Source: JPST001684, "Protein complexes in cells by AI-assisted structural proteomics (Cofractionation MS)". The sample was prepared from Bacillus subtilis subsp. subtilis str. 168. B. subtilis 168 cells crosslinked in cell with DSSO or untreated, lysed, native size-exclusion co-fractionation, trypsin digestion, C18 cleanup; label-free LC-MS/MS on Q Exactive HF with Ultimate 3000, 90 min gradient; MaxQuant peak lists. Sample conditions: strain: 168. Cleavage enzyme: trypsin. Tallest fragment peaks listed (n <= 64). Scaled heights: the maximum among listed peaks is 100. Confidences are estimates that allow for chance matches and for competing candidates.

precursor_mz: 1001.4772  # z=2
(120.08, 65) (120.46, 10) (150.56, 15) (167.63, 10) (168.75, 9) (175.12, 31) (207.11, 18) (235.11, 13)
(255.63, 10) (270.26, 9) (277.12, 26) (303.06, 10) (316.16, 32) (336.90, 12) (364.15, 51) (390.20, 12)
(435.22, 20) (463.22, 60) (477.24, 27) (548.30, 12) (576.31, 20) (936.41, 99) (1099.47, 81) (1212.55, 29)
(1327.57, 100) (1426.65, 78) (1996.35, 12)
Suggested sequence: VSFEIVDLYGSDEEMLR (fairly confident, 90%)
Formula: C88H136N20O31S
Share of listed intensity explained: 87%
Cleavages seen: 7 of 16
From protein: Surfactin synthase subunit 2 (srfAB, Q04747)
Neutral mass: 2000.940 Da
Labelled peaks:
F immonium: 120.08
y1: 175.12
internal-SF-CO: 207.11
internal-SF: 235.11
internal-FE: 277.12
b3-H2O: 316.16
internal-SFE: 364.15
internal-FEI: 390.20
a4: 435.22
b4: 463.22
internal-SFEI: 477.24
b5: 576.31
y8: 936.41
y9: 1099.47
y10: 1212.55
y11: 1327.57
y12: 1426.65